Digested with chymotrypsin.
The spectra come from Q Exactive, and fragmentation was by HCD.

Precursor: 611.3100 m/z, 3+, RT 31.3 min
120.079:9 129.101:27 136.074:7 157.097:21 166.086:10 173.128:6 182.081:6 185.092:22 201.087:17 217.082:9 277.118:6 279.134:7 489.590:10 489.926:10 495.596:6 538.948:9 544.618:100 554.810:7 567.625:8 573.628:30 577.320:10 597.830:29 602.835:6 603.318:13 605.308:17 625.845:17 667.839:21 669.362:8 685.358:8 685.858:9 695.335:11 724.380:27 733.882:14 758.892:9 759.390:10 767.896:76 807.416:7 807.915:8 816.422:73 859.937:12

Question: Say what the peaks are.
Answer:
120.079	imm(F)
157.097	SP-CO internal
166.086	y1
185.092	SP internal
201.087	b2
217.082	SE internal
277.118	y2-H2O
544.618	y15+++
573.628	y16+++
603.318	y11++
605.308	precursor-H2O+++
667.839	y12++
695.335	y7
724.380	y13++
758.892	y14-H2O++
759.390	y14-NH3++
767.896	y14++
807.416	y15-H2O++
807.915	y15-NH3++
816.422	y15++
859.937	y16++

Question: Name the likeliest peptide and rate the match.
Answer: [Acetyl]-ASPSLERPEKGAGKSEF
Confidence: near certain, 99%